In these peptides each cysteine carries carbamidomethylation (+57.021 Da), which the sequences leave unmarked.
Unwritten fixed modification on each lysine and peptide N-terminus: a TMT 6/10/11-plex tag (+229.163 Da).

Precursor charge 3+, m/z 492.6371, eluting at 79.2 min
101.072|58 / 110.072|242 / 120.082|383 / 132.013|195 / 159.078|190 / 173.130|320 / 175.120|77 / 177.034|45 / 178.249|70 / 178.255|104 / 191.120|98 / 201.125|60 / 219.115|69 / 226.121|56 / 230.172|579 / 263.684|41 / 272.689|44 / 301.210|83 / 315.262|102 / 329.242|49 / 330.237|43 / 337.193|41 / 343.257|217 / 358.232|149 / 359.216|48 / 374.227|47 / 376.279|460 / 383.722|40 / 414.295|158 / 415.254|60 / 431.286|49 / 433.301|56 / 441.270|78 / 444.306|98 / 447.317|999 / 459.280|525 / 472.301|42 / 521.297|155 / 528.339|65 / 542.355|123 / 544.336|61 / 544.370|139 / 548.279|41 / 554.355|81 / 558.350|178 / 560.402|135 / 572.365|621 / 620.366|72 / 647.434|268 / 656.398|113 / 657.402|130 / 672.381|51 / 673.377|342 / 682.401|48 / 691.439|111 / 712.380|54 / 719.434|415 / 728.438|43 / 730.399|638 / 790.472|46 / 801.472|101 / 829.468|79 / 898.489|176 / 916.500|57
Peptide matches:
#1 ITNDGVSIAK [0.99]
Formula: C59[13C]8H116N14[15N]2O20
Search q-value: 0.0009
Protein: 60 kDa chaperonin (Dhaf_0740, B8FW18)
Residues: 48-57
Species: Desulfitobacterium hafniense
Measured neutral mass: 1474.889 Da
Order taken from the database: none
Identified fragments:
101.072|58 ? / 110.072|242 ? / 120.082|383 ? / 132.013|195 ? / 159.078|190 ? / 173.130|320 ? / 175.120|77 ? / 177.034|45 ? / 178.249|70 ? / 178.255|104 ? / 191.120|98 ? / 201.125|60 ? / 219.115|69 ? / 226.121|56 ? / 230.172|579 intact tag / 263.684|41 ? / 272.689|44 ? / 301.210|83 ? / 315.262|102 a1 / 329.242|49 ? / 330.237|43 ? / 337.193|41 ? / 343.257|217 b1 / 358.232|149 ? / 359.216|48 ? / 374.227|47 ? / 376.279|460 y1 / 383.722|40 ? / 414.295|158 ? / 415.254|60 ? / 431.286|49 ? / 433.301|56 ? / 441.270|78 ? / 444.306|98 b2 / 447.317|999 y2 / 459.280|525 ? / 472.301|42 ? / 521.297|155 ? / 528.339|65 ? / 542.355|123 ? / 544.336|61 ? / 544.370|139 ? / 548.279|41 ? / 554.355|81 ? / 558.350|178 b3 / 560.402|135 y3 / 572.365|621 ? / 620.366|72 ? / 647.434|268 y4 / 656.398|113 ? / 657.402|130 ? / 672.381|51 ? / 673.377|342 b4 / 682.401|48 ? / 691.439|111 ? / 712.380|54 ? / 719.434|415 ? / 728.438|43 ? / 730.399|638 b5 / 790.472|46 ? / 801.472|101 a6 / 829.468|79 b6 / 898.489|176 b7-H2O / 916.500|57 b7

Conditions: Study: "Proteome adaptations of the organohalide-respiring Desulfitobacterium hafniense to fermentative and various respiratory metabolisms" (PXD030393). The sample was sourced from Desulfitobacterium hafniense DCB-2. Proteins were digested with trypsin. The measurements used Orbitrap Fusion Lumos as the mass spectrometer and HCD for fragmentation.